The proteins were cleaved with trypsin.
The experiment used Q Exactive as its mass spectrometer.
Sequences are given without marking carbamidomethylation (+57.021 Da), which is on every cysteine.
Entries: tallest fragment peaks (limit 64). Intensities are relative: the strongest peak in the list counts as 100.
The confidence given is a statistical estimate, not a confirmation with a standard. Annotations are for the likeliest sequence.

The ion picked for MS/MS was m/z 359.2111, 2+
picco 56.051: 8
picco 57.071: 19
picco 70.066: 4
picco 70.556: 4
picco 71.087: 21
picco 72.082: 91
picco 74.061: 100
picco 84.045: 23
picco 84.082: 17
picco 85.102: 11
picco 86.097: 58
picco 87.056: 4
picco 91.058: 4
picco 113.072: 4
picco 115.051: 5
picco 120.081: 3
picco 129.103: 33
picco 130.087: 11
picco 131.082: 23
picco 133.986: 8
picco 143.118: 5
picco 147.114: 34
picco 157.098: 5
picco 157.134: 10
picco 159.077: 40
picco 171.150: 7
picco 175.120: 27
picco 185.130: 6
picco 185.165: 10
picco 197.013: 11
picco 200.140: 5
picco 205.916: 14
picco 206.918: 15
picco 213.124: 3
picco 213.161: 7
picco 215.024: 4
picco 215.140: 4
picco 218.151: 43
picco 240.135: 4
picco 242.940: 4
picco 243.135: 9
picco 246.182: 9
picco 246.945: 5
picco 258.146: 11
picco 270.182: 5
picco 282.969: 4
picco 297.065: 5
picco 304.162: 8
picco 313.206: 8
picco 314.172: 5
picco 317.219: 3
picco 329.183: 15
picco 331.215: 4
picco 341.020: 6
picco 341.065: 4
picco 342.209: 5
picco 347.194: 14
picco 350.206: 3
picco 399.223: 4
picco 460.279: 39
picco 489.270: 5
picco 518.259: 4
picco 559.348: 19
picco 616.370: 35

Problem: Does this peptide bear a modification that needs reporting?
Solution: No reportable modification.

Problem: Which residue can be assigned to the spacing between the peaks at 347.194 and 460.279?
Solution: The two peaks differ by 113.085; this matches leucine or isoleucine (L/I), residue mass 113.084.

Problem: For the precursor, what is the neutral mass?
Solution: Mass (neutral) 716.408 Da, computed as (m/z − 1.00728) × 2.

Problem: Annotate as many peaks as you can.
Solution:
147.114: y1 +K
218.151: y2 +A
347.194: y3 +E
460.279: y4 +L
559.348: y5 +V
616.370: y6 +G
159.077: b2 +TG
258.146: b3 +V
129.103: y1-H2O
130.087: y1-NH3
200.140: y2-H2O
329.183: y3-H2O
240.135: b3-H2O
74.061: a1
131.082: a2
350.206: precursor-H2O++
157.098: int. GV
185.165: int. VL-CO
213.161: int. VL
215.140: int. LE-CO
243.135: int. LE
270.182: int. GVL
314.172: int. LEA
399.223: int. GVLE
72.082: imm V
84.045: imm E-H2O
84.082: imm K-NH3
86.097: imm L/I

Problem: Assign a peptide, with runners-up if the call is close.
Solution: TGVLEAK
Match confidence: 99%

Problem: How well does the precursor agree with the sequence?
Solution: Expected m/z 359.2107; deviation +1.1 ppm.